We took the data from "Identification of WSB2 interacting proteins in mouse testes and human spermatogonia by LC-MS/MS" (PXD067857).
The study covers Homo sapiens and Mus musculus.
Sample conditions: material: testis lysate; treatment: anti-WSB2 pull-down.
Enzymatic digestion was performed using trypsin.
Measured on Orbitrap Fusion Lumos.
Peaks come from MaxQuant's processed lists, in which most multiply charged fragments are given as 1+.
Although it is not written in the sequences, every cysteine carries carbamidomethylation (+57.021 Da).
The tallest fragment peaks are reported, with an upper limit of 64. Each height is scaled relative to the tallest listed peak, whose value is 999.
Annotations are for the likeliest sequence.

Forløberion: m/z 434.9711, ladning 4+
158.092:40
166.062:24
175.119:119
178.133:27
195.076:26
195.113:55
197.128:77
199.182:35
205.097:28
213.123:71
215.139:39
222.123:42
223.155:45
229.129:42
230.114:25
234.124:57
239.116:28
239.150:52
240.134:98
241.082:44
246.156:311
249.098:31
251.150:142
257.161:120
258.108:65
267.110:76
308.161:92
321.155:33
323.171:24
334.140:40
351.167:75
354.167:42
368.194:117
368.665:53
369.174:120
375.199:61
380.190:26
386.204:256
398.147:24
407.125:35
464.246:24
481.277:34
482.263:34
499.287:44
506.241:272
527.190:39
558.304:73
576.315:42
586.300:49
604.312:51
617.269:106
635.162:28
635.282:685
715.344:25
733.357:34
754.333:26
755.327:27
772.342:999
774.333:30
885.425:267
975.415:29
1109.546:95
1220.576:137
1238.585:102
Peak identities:
ion	m/z
y1	175.119
y2	246.156
y3	375.199
y4	506.241
y5	635.282
y6	772.342
y7	885.425
y9	1109.546
y10	1238.585
b2	257.161
b3	386.204
b4	499.287
y1-17	158.092
y2-17	229.129
y5-18	617.269
y6-18	754.333
y10-18	1220.576
b2-18	239.150
b2-17	240.134
b3-18	368.194
b3-17	369.174
b4-18	481.277
b4-17	482.263
int. LH-28	223.155
int. QE-28	230.114
int. HE-28	239.116
int. EE[Dehydrated]	241.082
int. HE-18	249.098
int. LH	251.150
int. QE	258.108
int. HE	267.110
int. LEE[Dehydrated]	354.167
int. LHE	380.190
int. HEM	398.147
int. HEME	527.190
Interpretation: KQELEE[Dehydrated]ILHEMEAR
Chance of being right: 60%
Lower-ranked matches: KQELE[Dehydrated]EILHEMEAR (30%)